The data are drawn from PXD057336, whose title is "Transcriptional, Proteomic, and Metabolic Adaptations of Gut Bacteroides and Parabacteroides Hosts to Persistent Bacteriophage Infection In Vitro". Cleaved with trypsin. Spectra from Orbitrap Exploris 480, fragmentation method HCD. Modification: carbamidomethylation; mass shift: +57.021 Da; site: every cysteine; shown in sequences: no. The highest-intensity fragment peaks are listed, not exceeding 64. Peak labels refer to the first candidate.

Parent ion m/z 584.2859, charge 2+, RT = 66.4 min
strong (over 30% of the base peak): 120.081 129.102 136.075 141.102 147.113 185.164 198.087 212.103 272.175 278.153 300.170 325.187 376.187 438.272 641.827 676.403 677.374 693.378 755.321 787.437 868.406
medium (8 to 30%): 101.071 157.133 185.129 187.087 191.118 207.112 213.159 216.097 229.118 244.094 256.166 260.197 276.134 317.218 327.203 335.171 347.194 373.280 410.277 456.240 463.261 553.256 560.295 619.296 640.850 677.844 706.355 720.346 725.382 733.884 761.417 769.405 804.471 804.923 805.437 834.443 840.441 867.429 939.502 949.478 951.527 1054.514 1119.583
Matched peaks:
147.113 y1 +K
553.256 y5
755.321 y7 +SD
868.406 y8 +I
300.170 b2 +LW
129.102 y1-H2O
272.175 a2
136.075 immonium Y
Rank 1: LWISDAGYDK
Posterior probability: 0.90
Other candidates: none found
Modified residues: none
Precursor mass error: -3.0 ppm
Intensity explained: 19%
Stretches of unproven order: L1-W2, S4-D5, A6-D9
Likely interfering peptide: IVNEPTAAALAYGIDKANKDMK [z=4] - b2 213.159, y2 278.153, b3 327.203, y6 706.355, b7 725.382, y8 949.478, y10 1119.583